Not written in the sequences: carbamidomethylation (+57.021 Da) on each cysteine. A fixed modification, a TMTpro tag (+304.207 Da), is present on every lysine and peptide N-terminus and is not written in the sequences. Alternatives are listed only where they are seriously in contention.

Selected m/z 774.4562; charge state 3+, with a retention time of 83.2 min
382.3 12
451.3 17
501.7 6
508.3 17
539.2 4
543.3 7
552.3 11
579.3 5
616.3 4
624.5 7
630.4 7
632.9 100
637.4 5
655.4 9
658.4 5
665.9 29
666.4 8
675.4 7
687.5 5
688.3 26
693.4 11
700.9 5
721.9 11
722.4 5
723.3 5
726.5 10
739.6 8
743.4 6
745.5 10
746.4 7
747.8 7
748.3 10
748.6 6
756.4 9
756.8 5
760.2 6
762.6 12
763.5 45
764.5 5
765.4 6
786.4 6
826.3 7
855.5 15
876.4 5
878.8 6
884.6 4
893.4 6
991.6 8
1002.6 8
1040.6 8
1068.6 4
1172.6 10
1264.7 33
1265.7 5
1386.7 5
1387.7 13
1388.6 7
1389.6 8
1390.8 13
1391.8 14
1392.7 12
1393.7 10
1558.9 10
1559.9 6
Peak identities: {"382.3": "y5²⁺", "451.3": "y1", "543.3": "b8-H2O²⁺", "552.3": "y2", "616.3": "b9²⁺", "630.4": "b3", "665.9": "b10²⁺", "666.4": "y4", "745.5": "y5-H2O", "763.5": "y5", "764.5": "y5 iso1", "991.6": "y7", "1002.6": "b7", "1558.9": "b12", "1559.9": "b12 iso1"}
Call: IVITGDVTQVDLPGGTK (prob. 98%)
Elemental formula: C91[13C]14H179N21[15N]4O32
Intensity explained: 27%
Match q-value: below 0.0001
Organism: Streptomyces formicae
Precursor neutral mass: 2320.347 Da
Residues the ladder does not order: I1-I3, T4-V7, T8-Q9, D11-L12

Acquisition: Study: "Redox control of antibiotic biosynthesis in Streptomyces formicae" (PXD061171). The specimen is from Streptomyces formicae. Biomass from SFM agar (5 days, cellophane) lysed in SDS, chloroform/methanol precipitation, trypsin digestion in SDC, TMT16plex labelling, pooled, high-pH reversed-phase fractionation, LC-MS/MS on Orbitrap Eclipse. Sample details: material: whole-cell biomass; medium: SFM agar; time: 5 days growth. enzyme=trypsin. Recorded with CID fragmentation (instrument: Orbitrap Eclipse). Low-resolution MS/MS; allow 0.5 m/z on fragment masses.